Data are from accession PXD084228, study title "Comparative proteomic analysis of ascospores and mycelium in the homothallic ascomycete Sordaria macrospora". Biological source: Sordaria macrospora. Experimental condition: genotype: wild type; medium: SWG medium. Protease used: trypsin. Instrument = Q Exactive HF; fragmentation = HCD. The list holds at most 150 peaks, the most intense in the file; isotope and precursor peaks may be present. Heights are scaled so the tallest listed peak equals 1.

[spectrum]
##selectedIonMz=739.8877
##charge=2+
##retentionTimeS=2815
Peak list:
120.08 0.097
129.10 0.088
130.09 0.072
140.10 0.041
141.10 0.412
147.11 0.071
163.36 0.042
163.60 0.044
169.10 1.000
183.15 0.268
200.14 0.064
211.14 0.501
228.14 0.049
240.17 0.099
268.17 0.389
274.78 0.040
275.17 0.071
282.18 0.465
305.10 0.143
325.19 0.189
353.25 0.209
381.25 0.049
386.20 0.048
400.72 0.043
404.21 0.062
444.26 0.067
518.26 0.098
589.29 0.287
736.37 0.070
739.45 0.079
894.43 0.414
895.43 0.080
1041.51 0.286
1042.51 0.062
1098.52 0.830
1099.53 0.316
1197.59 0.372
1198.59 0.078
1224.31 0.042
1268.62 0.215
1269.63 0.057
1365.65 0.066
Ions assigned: y1 147.11 | y3 275.17 | y4 404.21 | y5 518.26 | y6 589.29 | y7 736.37 | y9 894.43 | y10 1041.51 | y11 1098.52 | y12 1197.59 | y13 1268.62 | y14 1365.65 | b2 211.14 | b3 282.18 | b4 381.25 | y1-H2O 129.10 | y1-NH3 130.09 | y2-H2O 200.14 | y4-H2O 386.20 | a2 183.15 | a4 353.25 | internal PA-CO 141.10 | internal PA 169.10 | internal PAV 268.17 | internal PAVG 325.19 | immonium F 120.08 | y10 isotope 1042.51 | y11 isotope 1099.53 | y12 isotope 1198.59 | y13 isotope 1269.63
Proposed sequence: IPAVGFGTFANEGAK
Match probability: 99%
Could also be: none close
Mods: none; Calculated monoisotopic mass: 1477.7565 Da; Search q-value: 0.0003; Species: Sordaria macrospora; Stretches of unproven order: G7-T8, G13-A14